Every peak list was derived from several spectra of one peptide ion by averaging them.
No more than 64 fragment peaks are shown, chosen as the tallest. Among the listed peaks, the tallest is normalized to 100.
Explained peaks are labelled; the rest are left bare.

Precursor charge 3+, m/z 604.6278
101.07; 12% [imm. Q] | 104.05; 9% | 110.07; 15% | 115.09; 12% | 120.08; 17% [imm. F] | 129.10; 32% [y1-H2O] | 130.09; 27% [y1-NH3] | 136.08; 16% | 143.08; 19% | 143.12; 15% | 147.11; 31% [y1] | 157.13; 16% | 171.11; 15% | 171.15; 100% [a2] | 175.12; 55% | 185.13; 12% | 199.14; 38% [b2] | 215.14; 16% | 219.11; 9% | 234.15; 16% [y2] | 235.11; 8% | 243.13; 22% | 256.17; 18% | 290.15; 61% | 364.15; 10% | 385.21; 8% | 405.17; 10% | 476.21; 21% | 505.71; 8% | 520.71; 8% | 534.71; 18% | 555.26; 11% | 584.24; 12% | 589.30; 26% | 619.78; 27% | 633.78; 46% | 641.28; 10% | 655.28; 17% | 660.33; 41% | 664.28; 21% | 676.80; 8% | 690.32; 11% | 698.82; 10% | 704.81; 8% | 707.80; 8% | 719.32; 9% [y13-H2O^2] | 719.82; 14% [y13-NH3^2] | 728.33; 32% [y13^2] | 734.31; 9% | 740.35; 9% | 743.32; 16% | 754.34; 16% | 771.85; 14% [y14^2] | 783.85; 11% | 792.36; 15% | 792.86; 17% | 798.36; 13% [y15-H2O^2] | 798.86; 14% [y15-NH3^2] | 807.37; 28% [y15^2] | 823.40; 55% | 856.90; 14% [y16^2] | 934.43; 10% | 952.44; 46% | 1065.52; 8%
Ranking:
1. VVASPGQGQQFEIQASK plus a potassium ion in place of a proton (+37.956 Da), site not determined: 0.90
Protein's organism: Escherichia coli

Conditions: The sample originates from Escherichia coli. Fragmentation = HCD.